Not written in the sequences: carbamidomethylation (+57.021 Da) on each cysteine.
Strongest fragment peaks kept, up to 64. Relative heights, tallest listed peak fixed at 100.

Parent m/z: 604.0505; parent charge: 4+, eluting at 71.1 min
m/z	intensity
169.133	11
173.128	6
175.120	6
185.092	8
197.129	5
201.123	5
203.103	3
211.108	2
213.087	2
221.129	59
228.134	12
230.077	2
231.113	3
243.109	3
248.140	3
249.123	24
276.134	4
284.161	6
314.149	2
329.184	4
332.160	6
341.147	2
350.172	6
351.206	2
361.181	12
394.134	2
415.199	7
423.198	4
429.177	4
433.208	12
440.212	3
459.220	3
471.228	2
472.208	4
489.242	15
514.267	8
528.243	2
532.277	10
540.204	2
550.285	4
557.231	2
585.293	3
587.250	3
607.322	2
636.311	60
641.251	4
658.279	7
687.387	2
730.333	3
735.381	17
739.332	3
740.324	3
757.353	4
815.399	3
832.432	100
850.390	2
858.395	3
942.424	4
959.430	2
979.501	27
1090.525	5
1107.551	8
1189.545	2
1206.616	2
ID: TFTTVADNQQTVQFPVFQGER
Certainty: 99%
Other candidates: none
Modifications: none
Calculated mass: 2412.1710 Da
Matched intensity: 83%
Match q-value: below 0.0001
Protein: non-chaperonin molecular chaperone ATPase (SMACR_04972, A0A8S8ZGD3)
Residues: 517-537
Protein's organism: Sordaria macrospora
Neutral mass: 2412.173 Da
Order not fixed by the main ion series: T1-F2, T4-V5, A6-N8, Q9-T11, G19-E20
Interpreted peaks: 169.133 is int PV-CO | 173.128 is int TV-CO | 175.120 is y_1 | 185.092 is int TT-H2O | 197.129 is int PV | 201.123 is int TV | 203.103 is int TT | 221.129 is a_2 | 228.134 is int VQ | 230.077 is int DN | 231.113 is b_2-H2O | 243.109 is int NQ | 248.140 is int QF-CO | 249.123 is b_2 | 276.134 is int QF | 329.184 is int QTV | 332.160 is b_3-H2O | 350.172 is b_3 | 361.181 is y_3 | 429.177 is int ADNQ | 433.208 is b_4-H2O | 471.228 is y_4-H2O | 472.208 is y_4-NH3 | 489.242 is y_4 | 532.277 is b_5-H2O | 550.285 is b_5 | 636.311 is y_5 | 735.381 is y_6 | 815.399 is y_7-NH3 | 832.432 is y_7 | 850.390 is b_8 | 979.501 is y_8 | 1090.525 is y_9-NH3 | 1107.551 is y_9 | 1189.545 is b_11-H2O | 1206.616 is y_10

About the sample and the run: The material is from Sordaria macrospora. The sample: strain: R19027 (wild type); genotype: wild type; genome: PRJNA391581; material: mycelium; time: 7 days; medium: BMM liquid medium; method: trypsin digestion, pH 8. The proteins had been digested by trypsin.